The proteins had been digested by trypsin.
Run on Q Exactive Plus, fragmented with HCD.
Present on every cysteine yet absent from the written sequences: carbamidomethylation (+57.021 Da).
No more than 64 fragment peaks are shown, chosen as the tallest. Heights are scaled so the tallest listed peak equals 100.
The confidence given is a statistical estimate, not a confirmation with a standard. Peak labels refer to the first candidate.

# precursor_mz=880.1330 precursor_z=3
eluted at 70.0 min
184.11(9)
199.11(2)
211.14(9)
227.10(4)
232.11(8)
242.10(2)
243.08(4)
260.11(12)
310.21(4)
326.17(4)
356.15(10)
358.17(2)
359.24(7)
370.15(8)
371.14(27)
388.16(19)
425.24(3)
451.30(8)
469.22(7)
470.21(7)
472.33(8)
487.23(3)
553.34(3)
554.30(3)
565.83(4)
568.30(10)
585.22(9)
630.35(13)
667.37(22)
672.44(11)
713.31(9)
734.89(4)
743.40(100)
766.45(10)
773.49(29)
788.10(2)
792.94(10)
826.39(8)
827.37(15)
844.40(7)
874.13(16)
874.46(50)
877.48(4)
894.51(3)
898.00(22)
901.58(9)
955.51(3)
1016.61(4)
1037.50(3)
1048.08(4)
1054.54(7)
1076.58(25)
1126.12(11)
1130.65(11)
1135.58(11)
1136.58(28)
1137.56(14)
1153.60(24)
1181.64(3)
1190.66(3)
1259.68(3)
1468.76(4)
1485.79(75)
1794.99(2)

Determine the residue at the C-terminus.
Arginine, i.e. R.

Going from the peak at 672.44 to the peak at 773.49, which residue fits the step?
A difference of 101.05 is observed; it matches threonine (T), residue mass 101.05.

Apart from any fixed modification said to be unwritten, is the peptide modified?
Negative.

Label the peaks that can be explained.
m/z 359.24: y3
m/z 472.33: y4
m/z 672.44: y6
m/z 773.49: y7
m/z 901.58: y8
m/z 451.30: y8^2
m/z 1016.61: y9
m/z 1130.65: y10
m/z 565.83: y10^2
m/z 1259.68: y11
m/z 630.35: y11^2
m/z 1485.79: y13
m/z 743.40: y13^2
m/z 792.94: y14^2
m/z 1794.99: y16
m/z 898.00: y16^2
m/z 955.51: y17^2
m/z 1048.08: y19^2
m/z 1076.58: y20^2
m/z 1126.12: y21^2
m/z 260.11: b2
m/z 388.16: b3
m/z 487.23: b4
m/z 844.40: b8
m/z 1054.54: b10
m/z 1153.60: b11
m/z 1468.76: y13-17
m/z 734.89: y13-17^2
m/z 1181.64: y22-17^2
m/z 242.10: b2-18
m/z 243.08: b2-17
m/z 370.15: b3-18
m/z 371.14: b3-17
m/z 469.22: b4-18
m/z 470.21: b4-17
m/z 826.39: b8-18
m/z 827.37: b8-17
m/z 1037.50: b10-17
m/z 1135.58: b11-18
m/z 1136.58: b11-17
m/z 568.30: b11-18^2
m/z 232.11: a2
m/z 874.13: p-18^3
m/z 874.46: p-17^3
m/z 199.11: internal-PE-28
m/z 211.14: internal-PL
m/z 227.10: internal-PE
m/z 310.21: internal-PLV
m/z 326.17: internal-DPL
m/z 356.15: internal-PEE
m/z 358.17: internal-NDK
m/z 425.24: internal-DPLV
m/z 585.22: internal-PEEND
m/z 713.31: internal-PEENDK

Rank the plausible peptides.
QMQVGGKDPLVPEENDKTTVIALR (secure, 99%)

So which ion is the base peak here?
Peak at m/z 743.40, assigned y13^2: the last 13 residues (PEENDKTTVIALR), charge 2+.